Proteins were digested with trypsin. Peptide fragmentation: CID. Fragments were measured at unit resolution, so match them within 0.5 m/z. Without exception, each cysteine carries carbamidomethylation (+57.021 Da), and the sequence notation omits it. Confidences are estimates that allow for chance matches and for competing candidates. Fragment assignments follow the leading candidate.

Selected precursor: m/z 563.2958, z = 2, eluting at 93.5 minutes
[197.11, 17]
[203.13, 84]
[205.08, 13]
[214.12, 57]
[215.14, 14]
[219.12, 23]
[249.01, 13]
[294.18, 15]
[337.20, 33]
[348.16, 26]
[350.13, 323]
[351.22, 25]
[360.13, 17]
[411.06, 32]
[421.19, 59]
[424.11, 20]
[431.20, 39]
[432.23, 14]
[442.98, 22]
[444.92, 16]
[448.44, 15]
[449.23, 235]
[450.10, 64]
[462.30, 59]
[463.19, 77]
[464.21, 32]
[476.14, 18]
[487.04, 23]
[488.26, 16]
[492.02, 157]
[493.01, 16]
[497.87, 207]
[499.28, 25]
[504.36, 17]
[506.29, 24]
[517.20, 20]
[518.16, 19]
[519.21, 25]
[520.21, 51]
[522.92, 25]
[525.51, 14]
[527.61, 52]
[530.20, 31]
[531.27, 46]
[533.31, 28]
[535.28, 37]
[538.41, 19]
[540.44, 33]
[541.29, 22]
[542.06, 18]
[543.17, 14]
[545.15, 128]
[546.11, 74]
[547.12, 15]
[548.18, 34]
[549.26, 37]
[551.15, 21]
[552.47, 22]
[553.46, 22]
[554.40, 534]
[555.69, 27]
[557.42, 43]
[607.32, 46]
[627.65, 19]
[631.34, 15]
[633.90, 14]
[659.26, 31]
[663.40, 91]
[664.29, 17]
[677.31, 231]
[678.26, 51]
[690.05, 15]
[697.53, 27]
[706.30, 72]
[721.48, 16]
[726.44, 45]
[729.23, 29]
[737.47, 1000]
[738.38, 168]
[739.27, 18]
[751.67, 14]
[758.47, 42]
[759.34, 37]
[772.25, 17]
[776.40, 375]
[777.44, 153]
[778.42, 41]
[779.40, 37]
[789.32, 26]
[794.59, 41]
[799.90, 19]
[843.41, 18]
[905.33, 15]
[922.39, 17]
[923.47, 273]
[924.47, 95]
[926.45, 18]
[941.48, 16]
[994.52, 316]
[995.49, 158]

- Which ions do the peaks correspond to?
  203.13 is y2; 350.13 is y3; 449.23 is y4; 663.40 is y6; 348.16 is b3; 463.19 is b4; 677.31 is b6; 776.40 is b7; 923.47 is b8; 994.52 is b9; 431.20 is y4-H2O; 659.26 is b6-H2O; 758.47 is b7-H2O; 554.40 is parent-H2O^2; 351.22 is y3 13C; 432.23 is y4-H2O 13C; 450.10 is y4 13C; 464.21 is b4 13C; 664.29 is y6 13C; 678.26 is b6 13C; 777.44 is b7 13C; 924.47 is b8 13C; 995.49 is b9 13C

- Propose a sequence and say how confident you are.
  #1 IAYDTLVM(ox)AL, confident, 99%

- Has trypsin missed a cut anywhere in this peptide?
  There are none.